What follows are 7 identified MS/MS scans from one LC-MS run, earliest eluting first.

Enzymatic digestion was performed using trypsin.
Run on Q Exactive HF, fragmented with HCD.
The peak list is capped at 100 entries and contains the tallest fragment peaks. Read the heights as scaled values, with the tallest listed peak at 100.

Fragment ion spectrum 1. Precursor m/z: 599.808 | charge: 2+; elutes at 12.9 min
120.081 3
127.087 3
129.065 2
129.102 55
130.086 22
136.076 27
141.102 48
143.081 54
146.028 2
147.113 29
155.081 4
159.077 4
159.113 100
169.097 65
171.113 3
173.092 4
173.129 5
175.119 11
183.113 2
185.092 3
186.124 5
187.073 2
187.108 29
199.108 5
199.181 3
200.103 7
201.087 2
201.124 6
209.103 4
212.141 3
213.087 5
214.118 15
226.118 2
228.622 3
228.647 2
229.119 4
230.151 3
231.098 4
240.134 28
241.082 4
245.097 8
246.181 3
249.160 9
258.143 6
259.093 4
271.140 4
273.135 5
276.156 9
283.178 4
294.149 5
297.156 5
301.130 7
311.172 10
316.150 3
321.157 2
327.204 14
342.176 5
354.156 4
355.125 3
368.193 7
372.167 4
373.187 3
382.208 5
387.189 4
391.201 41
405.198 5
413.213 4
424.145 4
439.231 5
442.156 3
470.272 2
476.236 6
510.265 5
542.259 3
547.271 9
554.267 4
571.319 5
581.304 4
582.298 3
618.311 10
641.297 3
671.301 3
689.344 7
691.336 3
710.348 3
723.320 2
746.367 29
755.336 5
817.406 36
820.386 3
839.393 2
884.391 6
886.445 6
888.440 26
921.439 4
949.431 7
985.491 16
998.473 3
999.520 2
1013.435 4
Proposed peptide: AAAPAAGAAAAEEK
Estimated probability: 0.99
Matched intensity: 43%
Bonds covered: 12 of 13
Measured neutral mass: 1197.601 Da
Ions assigned: 129.102 = y1-H2O, 130.086 = y1-NH3, 143.081 = b2, 147.113 = y1, 186.124 = a3, 200.103 = internal AAG, 214.118 = b3, 240.134 = internal AAP, 258.143 = y2-H2O, 271.140 = internal AAGA, 276.156 = y2, 283.178 = a4, 297.156 = internal PAAG, 311.172 = b4, 368.193 = internal PAAGA, 382.208 = b5, 387.189 = y3-H2O, 405.198 = y3, 439.231 = internal PAAGAA, 476.236 = y4, 510.265 = b7, 547.271 = y5, 581.304 = b8, 618.311 = y6, 689.344 = y7, 746.367 = y8, 817.406 = y9, 888.440 = y10, 985.491 = y11

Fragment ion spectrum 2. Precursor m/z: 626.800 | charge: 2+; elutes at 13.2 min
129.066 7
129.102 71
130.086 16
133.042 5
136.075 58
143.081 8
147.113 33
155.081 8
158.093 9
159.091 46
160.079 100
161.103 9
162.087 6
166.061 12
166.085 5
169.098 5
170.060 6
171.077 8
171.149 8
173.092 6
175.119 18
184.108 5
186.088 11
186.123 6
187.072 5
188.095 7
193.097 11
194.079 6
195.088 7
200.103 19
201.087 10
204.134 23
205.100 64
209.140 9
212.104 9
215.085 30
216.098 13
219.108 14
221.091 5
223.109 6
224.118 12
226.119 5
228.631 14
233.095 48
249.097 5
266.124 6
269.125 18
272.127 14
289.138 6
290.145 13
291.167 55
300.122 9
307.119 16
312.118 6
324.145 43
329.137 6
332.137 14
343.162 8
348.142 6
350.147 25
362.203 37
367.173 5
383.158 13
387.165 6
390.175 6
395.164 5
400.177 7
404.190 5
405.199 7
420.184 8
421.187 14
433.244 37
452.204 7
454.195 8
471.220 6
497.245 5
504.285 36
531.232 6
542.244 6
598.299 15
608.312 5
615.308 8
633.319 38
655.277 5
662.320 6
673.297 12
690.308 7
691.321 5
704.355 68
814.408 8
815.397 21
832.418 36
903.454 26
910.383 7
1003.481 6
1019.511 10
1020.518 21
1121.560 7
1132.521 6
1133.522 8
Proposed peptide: MTNAQAEAAASGK selected as M+3
Estimated probability: 0.99
Matched intensity: 43%
Bonds covered: 11 of 12
Measured neutral mass: 1251.585 Da (M+3 peak)
Ions assigned: 129.102 = y1-H2O, 130.086 = y1-NH3, 147.113 = y1, 186.123 = y2-H2O, 204.134 = y2, 205.100 = a2, 215.085 = b2-H2O, 216.098 = internal ASG, 233.095 = b2, 291.167 = y3, 343.162 = internal AEAA, 362.203 = y4, 433.244 = y5, 504.285 = y6, 615.308 = y7-H2O, 633.319 = y7, 704.355 = y8, 814.408 = y9-H2O, 815.397 = y9-NH3, 832.418 = y9, 903.454 = y10

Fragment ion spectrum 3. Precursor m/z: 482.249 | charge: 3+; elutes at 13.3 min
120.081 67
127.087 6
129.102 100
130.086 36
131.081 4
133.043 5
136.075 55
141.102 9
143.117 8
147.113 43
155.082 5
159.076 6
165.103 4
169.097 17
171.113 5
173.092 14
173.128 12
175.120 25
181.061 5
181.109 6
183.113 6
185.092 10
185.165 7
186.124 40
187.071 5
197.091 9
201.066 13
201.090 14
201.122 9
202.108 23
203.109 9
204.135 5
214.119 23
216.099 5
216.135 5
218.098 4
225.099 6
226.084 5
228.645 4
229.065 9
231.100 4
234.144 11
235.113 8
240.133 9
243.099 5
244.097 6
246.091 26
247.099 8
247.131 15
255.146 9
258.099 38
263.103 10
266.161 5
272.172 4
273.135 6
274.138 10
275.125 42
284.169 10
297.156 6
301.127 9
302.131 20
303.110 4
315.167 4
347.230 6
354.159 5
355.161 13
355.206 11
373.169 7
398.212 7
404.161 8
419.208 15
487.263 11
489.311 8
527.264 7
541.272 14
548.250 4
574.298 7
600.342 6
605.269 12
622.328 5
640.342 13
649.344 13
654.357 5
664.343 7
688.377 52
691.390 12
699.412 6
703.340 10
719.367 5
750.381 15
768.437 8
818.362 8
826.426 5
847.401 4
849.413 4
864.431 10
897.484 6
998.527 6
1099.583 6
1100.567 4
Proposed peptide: MNVTTEKIENHK selected as M+1
Estimated probability: 0.90
Matched intensity: 23%
Bonds covered: 10 of 11
Measured neutral mass: 1443.725 Da (M+1 peak)
Ions assigned: 129.102 = y1-H2O, 130.086 = y1-NH3, 147.113 = y1, 218.098 = a2, 229.065 = b2-NH3, 246.091 = b2, 266.161 = y2-H2O, 284.169 = y2, 398.212 = y3, 527.264 = y4, 622.328 = y5-H2O, 640.342 = y5, 768.437 = y6, 897.484 = y7, 998.527 = y8, 1099.583 = y9

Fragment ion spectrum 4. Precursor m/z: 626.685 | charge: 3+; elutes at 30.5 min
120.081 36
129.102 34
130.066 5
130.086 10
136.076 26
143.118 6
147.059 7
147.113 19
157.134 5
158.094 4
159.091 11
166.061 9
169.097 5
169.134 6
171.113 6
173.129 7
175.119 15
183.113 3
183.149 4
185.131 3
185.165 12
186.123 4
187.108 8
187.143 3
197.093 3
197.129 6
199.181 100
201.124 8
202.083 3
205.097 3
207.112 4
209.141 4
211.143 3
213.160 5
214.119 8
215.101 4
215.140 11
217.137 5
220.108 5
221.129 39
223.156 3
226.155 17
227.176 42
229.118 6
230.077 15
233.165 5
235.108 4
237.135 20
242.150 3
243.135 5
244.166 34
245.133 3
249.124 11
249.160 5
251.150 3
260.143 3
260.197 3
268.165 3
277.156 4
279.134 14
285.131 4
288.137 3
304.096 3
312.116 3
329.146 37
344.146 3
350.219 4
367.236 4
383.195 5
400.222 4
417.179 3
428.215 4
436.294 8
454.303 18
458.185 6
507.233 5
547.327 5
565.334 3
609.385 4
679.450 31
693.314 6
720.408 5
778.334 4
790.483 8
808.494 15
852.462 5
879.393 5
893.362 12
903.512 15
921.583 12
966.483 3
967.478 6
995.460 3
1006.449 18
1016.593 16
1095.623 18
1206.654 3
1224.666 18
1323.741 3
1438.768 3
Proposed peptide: LIVNDVEC[Propionamide]IEPKPLPK
Estimated probability: 0.90
Matched intensity: 44%
Bonds covered: 11 of 15
Measured neutral mass: 1877.033 Da
Ions assigned: 129.102 = y1-H2O, 130.086 = y1-NH3, 147.113 = y1, 199.181 = a2, 226.155 = y2-H2O, 227.176 = b2, 244.166 = y2, 329.146 = internal VND, 344.146 = internal DVE, 417.179 = internal EC[Propionamide]I, 428.215 = internal VNDV, 436.294 = y4-H2O, 454.303 = y4, 679.450 = y6, 790.483 = y7-H2O, 808.494 = y7, 921.583 = y8, 1095.623 = y9, 1206.654 = y10-H2O, 1224.666 = y10, 1323.741 = y11, 1438.768 = y12

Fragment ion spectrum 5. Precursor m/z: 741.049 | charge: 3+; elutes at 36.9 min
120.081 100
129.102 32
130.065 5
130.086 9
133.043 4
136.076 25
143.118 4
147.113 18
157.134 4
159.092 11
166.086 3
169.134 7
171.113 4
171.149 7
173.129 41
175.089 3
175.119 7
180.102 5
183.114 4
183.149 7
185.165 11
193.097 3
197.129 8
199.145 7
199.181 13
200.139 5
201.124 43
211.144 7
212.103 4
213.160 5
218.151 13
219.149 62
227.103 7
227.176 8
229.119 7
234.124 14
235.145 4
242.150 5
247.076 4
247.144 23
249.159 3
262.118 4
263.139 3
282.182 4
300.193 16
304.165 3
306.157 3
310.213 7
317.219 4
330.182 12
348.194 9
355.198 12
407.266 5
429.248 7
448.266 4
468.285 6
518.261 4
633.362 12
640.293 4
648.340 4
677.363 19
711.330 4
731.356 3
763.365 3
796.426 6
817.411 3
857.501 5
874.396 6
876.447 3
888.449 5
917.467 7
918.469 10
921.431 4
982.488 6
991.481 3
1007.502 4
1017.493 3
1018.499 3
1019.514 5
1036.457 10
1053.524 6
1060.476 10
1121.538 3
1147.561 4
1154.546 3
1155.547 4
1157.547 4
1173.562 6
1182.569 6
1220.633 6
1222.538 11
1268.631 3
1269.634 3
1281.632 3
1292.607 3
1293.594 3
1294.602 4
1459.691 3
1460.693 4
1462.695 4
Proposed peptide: FVTVVVNPAHYDEVAEMVAK selected as M+3
Estimated probability: 0.99
Matched intensity: 50%
Bonds covered: 11 of 19
Measured neutral mass: 2220.125 Da (M+3 peak)
Ions assigned: 120.081 = imm. F, 129.102 = y1-H2O, 130.086 = y1-NH3, 136.076 = imm. Y, 143.118 = internal VA-CO, 147.113 = y1, 171.113 = internal VA, 171.149 = internal VV-CO, 199.145 = internal VV, 200.139 = y2-H2O, 201.124 = y2-NH3, 212.103 = internal NP, 218.151 = y2, 219.149 = a2, 229.119 = internal EV, 247.144 = b2, 300.193 = y3-NH3, 306.157 = internal PAH, 317.219 = y3, 330.182 = b3-H2O, 348.194 = b3, 429.248 = b4-H2O, 448.266 = y4, 648.340 = y6, 876.447 = y8, 991.481 = y9, 1154.546 = y10, 1155.547 = y10 isotope, 1459.691 = y13, 1460.693 = y13 isotope

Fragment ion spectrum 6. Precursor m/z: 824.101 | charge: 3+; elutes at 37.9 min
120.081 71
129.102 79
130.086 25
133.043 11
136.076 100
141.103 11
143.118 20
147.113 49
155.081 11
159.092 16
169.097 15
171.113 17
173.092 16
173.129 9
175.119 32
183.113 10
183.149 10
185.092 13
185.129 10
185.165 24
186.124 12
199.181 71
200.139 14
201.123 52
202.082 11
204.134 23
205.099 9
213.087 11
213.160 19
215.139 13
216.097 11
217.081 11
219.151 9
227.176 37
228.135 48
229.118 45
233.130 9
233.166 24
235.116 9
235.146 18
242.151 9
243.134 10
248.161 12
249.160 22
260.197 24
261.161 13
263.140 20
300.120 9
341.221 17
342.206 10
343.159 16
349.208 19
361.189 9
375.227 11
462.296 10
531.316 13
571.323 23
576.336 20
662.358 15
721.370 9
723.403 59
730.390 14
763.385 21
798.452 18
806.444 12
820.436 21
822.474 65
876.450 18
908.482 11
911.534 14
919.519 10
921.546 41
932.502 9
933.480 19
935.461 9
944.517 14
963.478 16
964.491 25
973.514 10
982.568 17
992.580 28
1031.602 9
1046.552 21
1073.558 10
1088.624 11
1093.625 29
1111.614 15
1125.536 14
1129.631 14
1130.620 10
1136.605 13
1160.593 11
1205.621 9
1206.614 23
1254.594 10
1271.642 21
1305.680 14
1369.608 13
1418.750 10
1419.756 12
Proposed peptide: VENYKELGLNSETAVVFNLTTK selected as M+1
Estimated probability: 0.99
Matched intensity: 39%
Bonds covered: 15 of 21
Measured neutral mass: 2469.281 Da (M+1 peak)
Ions assigned: 120.081 = imm. F, 129.102 = y1-H2O, 130.086 = y1-NH3, 136.076 = imm. Y, 147.113 = y1, 201.123 = a2, 229.118 = b2, 248.161 = y2, 343.159 = b3, 349.208 = y3, 361.189 = internal VFN, 462.296 = y4, 576.336 = y5, 723.403 = y6, 822.474 = y7, 876.450 = b7, 921.546 = y8, 992.580 = y9, 1046.552 = b9, 1093.625 = y10, 1160.593 = b10

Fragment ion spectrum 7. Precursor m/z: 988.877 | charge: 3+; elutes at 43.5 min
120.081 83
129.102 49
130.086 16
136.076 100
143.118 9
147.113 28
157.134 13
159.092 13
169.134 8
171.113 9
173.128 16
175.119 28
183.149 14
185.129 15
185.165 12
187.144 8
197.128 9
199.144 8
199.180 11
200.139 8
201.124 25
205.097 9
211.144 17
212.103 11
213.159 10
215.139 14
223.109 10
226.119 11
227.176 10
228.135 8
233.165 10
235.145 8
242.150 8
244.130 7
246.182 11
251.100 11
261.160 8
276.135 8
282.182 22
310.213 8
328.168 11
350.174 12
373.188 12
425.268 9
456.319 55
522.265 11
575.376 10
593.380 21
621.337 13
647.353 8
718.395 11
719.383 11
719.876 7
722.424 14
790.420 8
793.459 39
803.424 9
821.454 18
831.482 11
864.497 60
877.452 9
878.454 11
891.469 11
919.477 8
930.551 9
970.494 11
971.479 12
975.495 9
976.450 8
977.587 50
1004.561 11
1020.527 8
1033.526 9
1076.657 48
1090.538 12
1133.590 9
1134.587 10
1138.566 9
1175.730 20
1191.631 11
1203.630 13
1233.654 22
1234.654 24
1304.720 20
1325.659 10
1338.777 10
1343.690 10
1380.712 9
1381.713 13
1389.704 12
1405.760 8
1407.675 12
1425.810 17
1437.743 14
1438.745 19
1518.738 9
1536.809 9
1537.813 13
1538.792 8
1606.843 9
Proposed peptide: ISVYTTRPDTVFGVSYVVLAAEHPLVK selected as M+3
Estimated probability: 0.99
Matched intensity: 65%
Bonds covered: 19 of 26
Measured neutral mass: 2963.609 Da (M+3 peak)
Ions assigned: 120.081 = imm. F, 129.102 = y1-H2O, 130.086 = y1-NH3, 136.076 = imm. Y, 147.113 = y1, 157.134 = internal LA-CO, 173.128 = a2, 183.149 = internal PL-CO, 185.129 = internal LA, 185.165 = internal VL-CO, 199.144 = internal VV, 201.124 = b2, 205.097 = internal FG, 211.144 = internal PL, 213.159 = internal VL, 226.119 = internal GVS-H2O, 244.130 = internal GVS, 246.182 = y2, 282.182 = b3-H2O, 310.213 = internal PLV, 350.174 = internal SVY, 456.319 = y4, 522.265 = internal YTTR, 593.380 = y5, 647.353 = b6-H2O, 719.383 = b13^2, 722.424 = y6, 793.459 = y7, 803.424 = b15-H2O^2, 821.454 = b7, 864.497 = y8, 977.587 = y9, 1033.526 = b9, 1076.657 = y10, 1134.587 = b10, 1175.730 = y11, 1233.654 = b11, 1234.654 = b11 isotope, 1338.777 = y12, 1380.712 = b12, 1381.713 = b12 isotope, 1425.810 = y13, 1437.743 = b13, 1438.745 = b13 isotope, 1536.809 = b14, 1537.813 = b14 isotope